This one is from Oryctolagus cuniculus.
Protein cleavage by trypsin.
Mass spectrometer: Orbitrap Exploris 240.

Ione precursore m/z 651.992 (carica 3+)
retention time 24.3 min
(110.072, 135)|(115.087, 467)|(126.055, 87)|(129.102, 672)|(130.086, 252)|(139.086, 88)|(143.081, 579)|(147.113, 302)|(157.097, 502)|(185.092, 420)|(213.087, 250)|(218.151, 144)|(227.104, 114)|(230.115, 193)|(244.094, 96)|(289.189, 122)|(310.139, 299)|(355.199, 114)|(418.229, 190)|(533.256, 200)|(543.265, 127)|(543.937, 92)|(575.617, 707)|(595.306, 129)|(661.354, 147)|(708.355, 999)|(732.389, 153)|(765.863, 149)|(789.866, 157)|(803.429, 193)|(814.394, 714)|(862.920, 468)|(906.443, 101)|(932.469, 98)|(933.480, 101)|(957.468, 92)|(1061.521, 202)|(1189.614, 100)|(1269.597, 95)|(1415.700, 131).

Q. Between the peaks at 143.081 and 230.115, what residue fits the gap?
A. Difference 87.034, in line with serine (S) (residue mass 87.032).

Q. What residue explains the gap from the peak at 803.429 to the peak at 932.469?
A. Between the peaks lies a gap of 129.040, matching glutamate (E), for which the residue mass is 129.043.

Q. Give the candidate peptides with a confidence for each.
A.
1. AASPPDPEKEEAAKDEAAK | fairly high

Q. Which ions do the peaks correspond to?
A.
| m/z | ion |
|---|---|
| 115.087 | a2 |
| 129.102 | y1-H2O |
| 130.086 | y1-NH3 |
| 143.081 | b2 |
| 147.113 | y1 |
| 157.097 | internal-SP-CO |
| 185.092 | internal-SP |
| 213.087 | internal-PD |
| 218.151 | y2 |
| 227.104 | internal-PE |
| 230.115 | b3 |
| 289.189 | y3 |
| 310.139 | internal-PPD |
| 355.199 | internal-PEK |
| 418.229 | y4 |
| 533.256 | y5 |
| 575.617 | y16+++ |
| 595.306 | y11++ |
| 661.354 | y6 |
| 708.355 | y13++ |
| 732.389 | y7 |
| 765.863 | y14++ |
| 803.429 | y8 |
| 814.394 | y15++ |
| 862.920 | y16++ |
| 906.443 | y17++ |
| 932.469 | y9 |
| 933.480 | y9 isotope |
| 1061.521 | y10 |
| 1189.614 | y11 |
| 1415.700 | y13 |